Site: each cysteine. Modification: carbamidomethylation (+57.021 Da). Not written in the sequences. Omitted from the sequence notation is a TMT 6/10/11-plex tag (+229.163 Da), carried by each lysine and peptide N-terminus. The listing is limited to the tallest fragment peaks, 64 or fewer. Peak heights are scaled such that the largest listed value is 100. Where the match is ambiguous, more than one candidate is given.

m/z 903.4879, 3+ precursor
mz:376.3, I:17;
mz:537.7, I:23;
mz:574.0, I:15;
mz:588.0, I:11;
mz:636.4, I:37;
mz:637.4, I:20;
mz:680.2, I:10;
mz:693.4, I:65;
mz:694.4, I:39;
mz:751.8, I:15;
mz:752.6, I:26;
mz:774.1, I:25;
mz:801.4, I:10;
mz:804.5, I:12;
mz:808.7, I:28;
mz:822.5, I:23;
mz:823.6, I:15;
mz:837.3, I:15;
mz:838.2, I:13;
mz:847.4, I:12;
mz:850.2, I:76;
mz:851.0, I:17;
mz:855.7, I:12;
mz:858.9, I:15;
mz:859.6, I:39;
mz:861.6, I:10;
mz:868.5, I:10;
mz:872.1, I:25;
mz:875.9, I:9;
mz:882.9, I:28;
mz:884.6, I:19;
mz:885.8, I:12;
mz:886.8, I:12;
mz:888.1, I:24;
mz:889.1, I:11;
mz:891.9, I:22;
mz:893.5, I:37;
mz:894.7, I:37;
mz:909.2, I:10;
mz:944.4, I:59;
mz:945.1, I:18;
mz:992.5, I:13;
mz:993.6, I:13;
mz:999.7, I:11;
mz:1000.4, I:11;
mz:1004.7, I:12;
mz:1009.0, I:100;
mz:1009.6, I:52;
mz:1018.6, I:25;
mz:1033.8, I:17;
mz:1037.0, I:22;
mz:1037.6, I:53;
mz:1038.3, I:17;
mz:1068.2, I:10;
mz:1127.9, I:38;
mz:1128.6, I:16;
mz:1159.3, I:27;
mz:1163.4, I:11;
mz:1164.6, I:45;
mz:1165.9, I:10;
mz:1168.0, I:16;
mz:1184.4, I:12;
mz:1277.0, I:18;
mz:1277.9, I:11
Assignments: y1 +K (376.3), y3 +PY (636.4), y4 +G (693.4), y5 +E (822.5), y6 +A (893.5), y7 +V (992.5), y14^2+ (875.9), b12^2+ (751.8), b13^2+ +L (808.7), b14^2+ +T (858.9), b16^2+ +VA (944.4), b17^2+ +E (1009.0), b18^2+ +G (1037.0), y5-H2O (804.5), b14-H2O^2+ (850.2), b17-H2O^2+ (999.7), y3 M+1 (637.4), y5 M+1 (823.6)
Matches: {"LSISGRDDNSVELTVAEGPYK": "very high"}
Modified residues: only the fixed ones
Formula: C112[13C]8H196N28[15N]2O40
Theoretical neutral mass: 2707.4434 Da
Precursor error: -0.6 ppm
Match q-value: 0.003
Protein: Glucosidase II alpha subunit (Ganab, D3ZAN3)
Residues: 128-148
Protein's organism: Rattus norvegicus
Neutral mass: 2707.442 Da

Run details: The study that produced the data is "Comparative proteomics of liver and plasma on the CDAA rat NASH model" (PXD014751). Source organism: Rattus norvegicus. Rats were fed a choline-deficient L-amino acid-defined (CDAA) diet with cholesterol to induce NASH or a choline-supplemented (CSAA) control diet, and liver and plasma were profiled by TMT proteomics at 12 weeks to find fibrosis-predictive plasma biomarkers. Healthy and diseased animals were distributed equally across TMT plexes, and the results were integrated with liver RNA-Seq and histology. Sample details: strain: Han Wistar (RjHan:WI); time: 12 weeks on diet; diet: CDAA and CSAA animals mixed in one TMT plex. The digest was prepared with trypsin. Mass spectrometer: Orbitrap Fusion Lumos. Fragmentation method: CID. MS2 resolution: low (0.5 m/z tolerance).